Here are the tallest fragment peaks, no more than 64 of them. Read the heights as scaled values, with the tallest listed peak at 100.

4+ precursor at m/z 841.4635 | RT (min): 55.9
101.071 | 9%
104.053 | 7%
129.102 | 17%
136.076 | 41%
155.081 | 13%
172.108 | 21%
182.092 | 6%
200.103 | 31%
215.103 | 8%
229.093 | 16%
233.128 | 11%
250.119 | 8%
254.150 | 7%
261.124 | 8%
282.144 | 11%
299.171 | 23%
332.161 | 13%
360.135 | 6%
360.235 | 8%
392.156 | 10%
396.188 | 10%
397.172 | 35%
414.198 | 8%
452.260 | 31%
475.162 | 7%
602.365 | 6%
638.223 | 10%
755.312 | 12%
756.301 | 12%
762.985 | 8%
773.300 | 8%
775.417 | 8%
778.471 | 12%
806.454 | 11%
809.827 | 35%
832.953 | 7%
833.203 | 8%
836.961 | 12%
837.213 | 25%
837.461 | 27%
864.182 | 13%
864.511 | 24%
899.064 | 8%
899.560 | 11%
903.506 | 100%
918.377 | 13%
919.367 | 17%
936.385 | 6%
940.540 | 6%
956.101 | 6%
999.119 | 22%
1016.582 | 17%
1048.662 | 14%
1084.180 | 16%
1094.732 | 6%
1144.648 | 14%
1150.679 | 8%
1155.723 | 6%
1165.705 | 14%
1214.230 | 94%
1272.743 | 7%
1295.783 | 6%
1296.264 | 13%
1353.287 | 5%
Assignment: QAVDMNNYPYAVSLLKALVKQLPGFLEGRK
Confidence: 99%
Modified residues: none
Precursor mass error: +0.8 ppm
Bonds covered: 18 of 29
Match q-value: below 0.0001
Protein: Tetratricopeptide repeat protein (Amuc_1443, B2UKZ2)
Protein positions: 23-52
Measured neutral mass: 3361.825 Da
Interpreted peaks: 101.071 -> a1, 104.053 -> imm M, 129.102 -> y1-H2O, 136.076 -> imm Y, 155.081 -> PG internal, 172.108 -> a2, 182.092 -> b2-H2O, 200.103 -> b2, 215.103 -> VD internal, 229.093 -> NN internal, 233.128 -> YP-CO internal, 261.124 -> YP internal, 282.144 -> b3-NH3, 299.171 -> b3, 332.161 -> PYA internal, 360.135 -> MNN internal, 360.235 -> y3, 392.156 -> NNY internal, 396.188 -> b4-H2O, 397.172 -> b4-NH3, 414.198 -> b4, 452.260 -> y8^2+, 475.162 -> DMNN internal, 602.365 -> y5, 755.312 -> b7-H2O, 756.301 -> b7-NH3, 778.471 -> y14^2+, 806.454 -> y7, 809.827 -> y22^3+, 836.961 -> precursor-H2O^4+, 837.213 -> precursor-NH3^4+, 837.461 -> precursor-NH3^4+ M+1, 864.182 -> y23^3+, 864.511 -> y23^3+ M+1, 899.064 -> y16^2+, 899.560 -> y16^2+ M+1, 903.506 -> y8, 918.377 -> b8-H2O, 919.367 -> b8-NH3, 936.385 -> b8, 999.119 -> y18^2+, 1016.582 -> y9, 1048.662 -> y19^2+, 1084.180 -> y20^2+, 1144.648 -> y10, 1165.705 -> y21^2+, 1214.230 -> y22^2+, 1272.743 -> y11, 1295.783 -> y23^2+

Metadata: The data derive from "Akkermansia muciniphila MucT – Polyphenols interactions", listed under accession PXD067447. The sample is from Akkermansia muciniphila ATCC BAA-835. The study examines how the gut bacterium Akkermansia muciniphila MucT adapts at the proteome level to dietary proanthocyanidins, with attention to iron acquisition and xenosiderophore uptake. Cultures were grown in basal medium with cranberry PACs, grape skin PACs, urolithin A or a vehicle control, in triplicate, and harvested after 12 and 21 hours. Experimental condition: strain: MucT (ATCC BAA-835); material: cells; medium: basal medium; treatment: vehicle control; time: 12 h. Digested with trypsin. Instrument used: Orbitrap Exploris 480. Fragmentation used: HCD.